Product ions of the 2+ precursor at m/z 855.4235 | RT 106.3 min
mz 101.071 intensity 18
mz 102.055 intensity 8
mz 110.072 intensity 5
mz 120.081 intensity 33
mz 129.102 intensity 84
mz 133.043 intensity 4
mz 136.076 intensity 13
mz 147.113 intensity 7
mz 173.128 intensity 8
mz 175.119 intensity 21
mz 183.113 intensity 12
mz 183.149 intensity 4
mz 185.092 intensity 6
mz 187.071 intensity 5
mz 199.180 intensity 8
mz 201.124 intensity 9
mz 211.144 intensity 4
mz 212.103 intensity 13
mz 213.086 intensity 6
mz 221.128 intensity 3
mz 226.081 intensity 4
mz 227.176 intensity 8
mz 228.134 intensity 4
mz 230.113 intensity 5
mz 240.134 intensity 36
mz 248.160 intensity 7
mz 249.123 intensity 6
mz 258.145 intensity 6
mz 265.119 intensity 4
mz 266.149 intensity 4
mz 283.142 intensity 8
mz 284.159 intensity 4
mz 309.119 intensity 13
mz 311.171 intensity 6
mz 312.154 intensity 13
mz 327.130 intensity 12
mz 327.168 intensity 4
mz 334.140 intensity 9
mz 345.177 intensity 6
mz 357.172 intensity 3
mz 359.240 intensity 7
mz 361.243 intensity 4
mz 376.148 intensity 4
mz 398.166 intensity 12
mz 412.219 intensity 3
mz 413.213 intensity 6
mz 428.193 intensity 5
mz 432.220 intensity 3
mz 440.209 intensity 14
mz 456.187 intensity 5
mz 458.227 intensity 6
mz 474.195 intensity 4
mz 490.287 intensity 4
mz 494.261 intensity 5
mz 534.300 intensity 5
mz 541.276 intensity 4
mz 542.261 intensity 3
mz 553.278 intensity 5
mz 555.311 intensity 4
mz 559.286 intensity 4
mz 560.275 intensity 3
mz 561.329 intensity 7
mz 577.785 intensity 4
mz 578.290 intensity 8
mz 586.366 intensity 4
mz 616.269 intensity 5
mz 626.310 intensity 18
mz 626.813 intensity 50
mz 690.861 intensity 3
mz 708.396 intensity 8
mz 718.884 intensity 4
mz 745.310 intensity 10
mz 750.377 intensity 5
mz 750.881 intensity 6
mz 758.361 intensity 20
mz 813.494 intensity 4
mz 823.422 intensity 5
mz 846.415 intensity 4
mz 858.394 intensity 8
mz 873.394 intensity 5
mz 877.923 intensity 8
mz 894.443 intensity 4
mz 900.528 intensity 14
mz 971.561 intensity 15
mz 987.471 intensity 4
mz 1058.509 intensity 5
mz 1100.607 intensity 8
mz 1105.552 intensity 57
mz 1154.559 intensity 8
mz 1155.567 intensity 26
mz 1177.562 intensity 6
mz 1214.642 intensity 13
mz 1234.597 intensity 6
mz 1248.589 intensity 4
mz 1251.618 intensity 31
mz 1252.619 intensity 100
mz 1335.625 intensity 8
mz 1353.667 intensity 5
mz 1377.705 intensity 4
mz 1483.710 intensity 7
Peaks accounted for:
147.113	y1
248.160	y2
361.243	y3
490.287	y4
561.329	y5
708.396	y6
823.422	y7
412.219	y7^2+
894.443	y8
1105.552	y10
553.278	y10^2+
1252.619	y11
626.813	y11^2+
201.124	b2
458.227	b4
129.102	y1-18
1234.597	y11-18
183.113	b2-18
311.171	b3-18
312.154	b3-17
440.209	b4-18
173.128	a2
846.415	precursor-18^2+
283.142	PNA internal
334.140	ADF internal
398.166	PNAD internal
616.269	PNADFA internal
101.071	imm(Q)
102.055	imm(E)
120.081	imm(F)
Leading candidate: LSQT[Formyl]FPNADFAEITK (moderate)

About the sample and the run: Species sampled: Mus musculus. The sample: genotype: wild type; material: heart; extract: integral membrane fraction (carbonate-extracted); time: adult. Cleaved with trypsin.